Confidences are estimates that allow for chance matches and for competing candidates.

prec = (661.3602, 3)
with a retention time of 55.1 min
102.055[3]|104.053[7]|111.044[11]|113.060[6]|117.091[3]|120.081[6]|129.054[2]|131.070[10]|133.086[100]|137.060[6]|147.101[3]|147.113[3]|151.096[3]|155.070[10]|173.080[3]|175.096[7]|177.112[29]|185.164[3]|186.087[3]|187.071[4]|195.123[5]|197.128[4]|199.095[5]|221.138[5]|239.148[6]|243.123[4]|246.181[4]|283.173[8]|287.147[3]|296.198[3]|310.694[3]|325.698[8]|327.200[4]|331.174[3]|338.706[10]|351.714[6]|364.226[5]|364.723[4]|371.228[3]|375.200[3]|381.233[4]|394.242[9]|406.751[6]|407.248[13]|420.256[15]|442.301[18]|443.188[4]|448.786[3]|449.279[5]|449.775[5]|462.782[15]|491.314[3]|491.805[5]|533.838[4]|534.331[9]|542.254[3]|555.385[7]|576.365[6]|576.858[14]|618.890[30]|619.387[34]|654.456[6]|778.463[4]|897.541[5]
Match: ADANAVVLEMANEVLPVVK
ID confidence: 90%
Modified residues: none
Calculated monoisotopic mass: 1981.0554 Da
Share of listed intensity explained: 12%
Bond coverage: 9 of 18
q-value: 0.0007
Precursor neutral mass: 1981.059 Da
Order not shown by the fragments: A1-D2, A3-A5, V7-A11, N12-E13, P16-V17
Assignments: 442.301 y4+, 104.053 immonium M, 555.385 y5+, 654.456 y6+, 897.541 y8+, 187.071 b2+, 246.181 y2+, 443.188 b5+, 542.254 b6+, 102.055 immonium E, 147.113 y1+

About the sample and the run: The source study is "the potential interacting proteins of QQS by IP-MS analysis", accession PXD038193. Sample organism: Arabidopsis thaliana. Sample conditions: material: anthers; time: flower stage 12-15; genotype: QQS overexpression (35S:QQS-Flag); extract: anti-FLAG immunoprecipitation. The proteins underwent trypsin digestion. Fragmentation was carried out by HCD, with LTQ as the instrument.